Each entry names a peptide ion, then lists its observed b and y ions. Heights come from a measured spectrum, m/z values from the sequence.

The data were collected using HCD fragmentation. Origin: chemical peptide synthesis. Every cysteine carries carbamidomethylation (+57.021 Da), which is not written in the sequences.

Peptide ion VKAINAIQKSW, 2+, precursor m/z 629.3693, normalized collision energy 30
205.097 64 y1
228.171 85 b2
292.129 91 y2
299.208 44 b3
412.292 20 b4
420.224 77 y3
526.335 7 b5
527.324 63 b10^2
548.283 53 y4
579.835 65 y10^2
597.372 21 b6
661.367 37 y5
710.456 37 b7
732.404 31 y6
838.515 43 b8
846.447 72 y7
959.531 27 y8
966.609 32 b9
1030.568 100 y9
1053.641 10 b10

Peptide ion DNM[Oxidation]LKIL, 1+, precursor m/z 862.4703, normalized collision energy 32
230.077 19 b2
245.186 2 y2
373.281 20 y3
377.113 100 b3
486.365 4 y4
490.197 19 b4
618.292 5 b5
633.400 2 y5
731.376 26 b6
747.443 3 y6

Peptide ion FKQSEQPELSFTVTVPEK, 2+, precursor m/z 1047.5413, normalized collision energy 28
147.113 3 y1
276.171 12 b2
373.208 100 y3
404.229 16 b3
472.277 9 y4
491.261 3 b4
573.324 12 y5
620.304 12 b5
748.362 31 b6
773.440 3 y7
909.967 6 b16^2
920.509 3 y8
974.007 3 y17^2
974.489 9 b17^2
1007.541 9 y9
1087.542 6 b9
1346.720 44 y12
1474.779 6 y13
1690.853 3 y15
1721.875 9 b15

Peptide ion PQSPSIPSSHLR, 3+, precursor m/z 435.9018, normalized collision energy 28
175.119 4 y1
213.135 1 y3^2
226.119 23 b2
256.651 2 y4^2
288.203 3 y2
300.167 2 y5^2
313.151 23 b3
348.693 93 y6^2
405.235 2 y7^2
410.203 2 b4
425.262 5 y3
497.235 39 b5
512.294 16 y4
540.793 4 y10^2
599.326 33 y5
610.320 12 b6
696.379 100 y6
809.463 2 y7
896.495 2 y8
993.548 2 y9

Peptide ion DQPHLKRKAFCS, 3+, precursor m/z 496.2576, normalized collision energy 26
106.050 2 y1
244.093 13 b2
266.081 1 y2
505.284 1 y8^2
573.814 5 y9^2
611.346 1 b10^2
622.340 100 y10^2
691.362 3 b11^2
1009.561 2 y8

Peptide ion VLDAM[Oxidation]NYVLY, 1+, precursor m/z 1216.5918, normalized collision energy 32
213.160 14 b2
295.165 8 y2
328.187 25 b3
399.224 23 b4
546.259 34 b5
660.302 57 b6
823.365 100 b7
922.434 37 b8
1035.518 21 b9

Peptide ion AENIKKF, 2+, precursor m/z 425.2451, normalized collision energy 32
166.086 58 y1
201.087 100 b2
268.184 3 y4^2
294.181 83 y2
315.130 62 b3
325.205 25 y5^2
389.727 26 y6^2
422.276 78 y3
428.214 11 b4
535.360 30 y4
649.403 73 y5
684.404 7 b6
778.446 16 y6

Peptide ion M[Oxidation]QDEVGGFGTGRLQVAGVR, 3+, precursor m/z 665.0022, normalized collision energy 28
175.119 2 y1
276.101 13 b2
391.128 7 b3
478.293 2 y9^2
520.171 10 b4
528.817 2 y10^2
557.328 11 y11^2
619.239 3 b5
630.862 6 y12^2
687.884 100 y14^2
737.418 39 y15^2
801.939 33 y16^2
859.453 76 y17^2
923.482 9 y18^2

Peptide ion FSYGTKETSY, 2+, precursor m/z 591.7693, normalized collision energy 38
182.081 100 y1
235.108 42 b2
269.113 37 y2
627.298 30 y5
728.346 16 y6
785.368 41 y7
813.378 5 b7
914.425 3 b8
948.431 15 y8
1035.463 10 y9

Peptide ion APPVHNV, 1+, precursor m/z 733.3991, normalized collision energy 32
169.097 30 b2
232.129 12 y2
266.150 28 b3
365.218 16 b4
369.188 100 y3
468.257 6 y4
502.277 51 b5
565.309 44 y5
616.320 26 b6
662.362 85 y6

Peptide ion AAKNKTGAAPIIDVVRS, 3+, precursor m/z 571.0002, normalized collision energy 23
143.081 6 b2
262.151 2 y2
271.176 1 b3
336.195 1 b7^2
344.703 5 y6^2
361.219 7 y3
371.714 4 b8^2
407.233 28 b9^2
449.771 100 y8^2
455.759 19 b10^2
460.288 11 y4
485.290 8 y9^2
512.301 44 b11^2
513.314 4 b5
568.843 26 b12^2
575.315 39 y5
626.356 13 b13^2
663.891 1 y13^2
671.383 8 b7
675.891 4 b14^2
688.399 42 y6
720.912 10 y14^2
725.425 1 b15^2
742.421 6 b8
784.960 8 y15^2
801.483 11 y7
813.458 40 b9
898.536 28 y8
1023.595 4 b11

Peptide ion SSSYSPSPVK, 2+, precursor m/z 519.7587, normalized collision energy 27
147.113 12 y1
175.071 39 b2
262.103 11 b3
343.234 21 y3
389.211 4 y7^2
425.167 4 b4
430.266 6 y4
432.727 4 y8^2
476.243 4 y9^2
512.199 4 b5
527.319 67 y5
614.351 100 y6
696.284 1 b7
777.414 92 y7
864.446 99 y8
892.405 4 b9
951.478 7 y9

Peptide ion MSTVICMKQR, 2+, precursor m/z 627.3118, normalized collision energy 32
175.119 31 y1
219.080 12 b2
303.178 12 y2
320.127 14 b3
361.675 6 y5^2
418.217 15 y6^2
419.196 10 b4
431.272 10 y3
467.752 13 y7^2
518.276 24 y8^2
561.792 32 y9^2
562.313 22 y4
722.344 92 y5
835.428 100 y6
934.496 36 y7
1035.544 26 y8
1122.576 22 y9